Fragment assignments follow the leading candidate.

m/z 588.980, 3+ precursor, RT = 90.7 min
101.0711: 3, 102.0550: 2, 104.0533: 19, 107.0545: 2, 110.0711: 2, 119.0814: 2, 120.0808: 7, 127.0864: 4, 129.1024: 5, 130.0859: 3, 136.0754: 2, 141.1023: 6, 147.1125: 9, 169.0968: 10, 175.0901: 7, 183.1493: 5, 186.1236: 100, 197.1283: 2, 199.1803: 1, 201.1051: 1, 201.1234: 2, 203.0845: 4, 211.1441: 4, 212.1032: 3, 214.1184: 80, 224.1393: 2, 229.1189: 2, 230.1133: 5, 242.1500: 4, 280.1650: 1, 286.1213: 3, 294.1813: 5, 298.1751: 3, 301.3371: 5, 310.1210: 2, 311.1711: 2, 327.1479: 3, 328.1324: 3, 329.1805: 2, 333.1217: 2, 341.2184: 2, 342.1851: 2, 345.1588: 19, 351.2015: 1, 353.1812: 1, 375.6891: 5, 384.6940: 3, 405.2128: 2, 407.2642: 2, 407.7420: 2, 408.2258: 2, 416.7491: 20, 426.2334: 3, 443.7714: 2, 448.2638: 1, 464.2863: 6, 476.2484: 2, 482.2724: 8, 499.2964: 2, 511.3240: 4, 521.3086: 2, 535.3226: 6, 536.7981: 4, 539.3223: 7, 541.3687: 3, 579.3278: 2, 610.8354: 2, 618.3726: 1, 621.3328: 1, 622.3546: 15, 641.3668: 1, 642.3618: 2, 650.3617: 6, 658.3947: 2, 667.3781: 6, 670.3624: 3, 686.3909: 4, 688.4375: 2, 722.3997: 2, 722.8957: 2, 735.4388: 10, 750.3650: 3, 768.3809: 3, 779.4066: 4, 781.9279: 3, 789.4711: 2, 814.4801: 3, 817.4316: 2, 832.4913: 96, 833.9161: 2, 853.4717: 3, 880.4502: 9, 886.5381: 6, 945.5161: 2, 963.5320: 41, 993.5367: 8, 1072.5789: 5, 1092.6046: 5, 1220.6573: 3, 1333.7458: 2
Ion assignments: y1 +K = 147.1125 | y4 +FRE = 579.3278 | y5 +A = 650.3617 | y6 +E = 779.4066 | y7 +T = 880.4502 | y8 +L = 993.5367 | y9 +V = 1092.6046 | y10 +Q = 1220.6573 | y10^2 = 610.8354 | y11 +L = 1333.7458 | y11^2 = 667.3781 | y13^2 +TQ = 781.9279 | b2 +VC = 203.0845 | y1-H2O = 129.1024 | y1-NH3 = 130.0859 | y12-H2O^2 = 722.3997 | y12-NH3^2 = 722.8957 | b3-H2O = 286.1213 | a2 = 175.0901 | imm(Q) = 101.0711 | imm(E) = 102.0550 | imm(F) = 120.0808
Sequence: VCTQLQVLTEAFREK (90%)
Modified residues: none; Elemental formula: C77H129N21O24S; Monoisotopic mass: 1763.9240 Da; Bond coverage: 10 of 14; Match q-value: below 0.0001; Organism: Mus musculus; Measured neutral mass: 1763.918 Da; Stretches of unproven order: V1-C2, T3-Q4, F12-E14
Probable co-eluting peptide: NVMPLSAGLFK (2+, m/z 588.82): b2 = 214.1184 | y2 = 294.1813 | b3 = 345.1588 | y3 = 407.2642 | y4 = 464.2863 | y5 = 535.3226 | y6 = 622.3546 | y7 = 735.4388 | y8 = 832.4913 | y9 = 963.5320

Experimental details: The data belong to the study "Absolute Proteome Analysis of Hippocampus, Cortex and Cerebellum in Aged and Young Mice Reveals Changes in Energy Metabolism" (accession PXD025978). Organism: Mus musculus. Recorded for this sample: strain: C57BL/10J; extract: SDS lysate, MED FASP LysC and trypsin digest. Digestion was done with trypsin. Instrument: Q Exactive HF; fragmentation: HCD.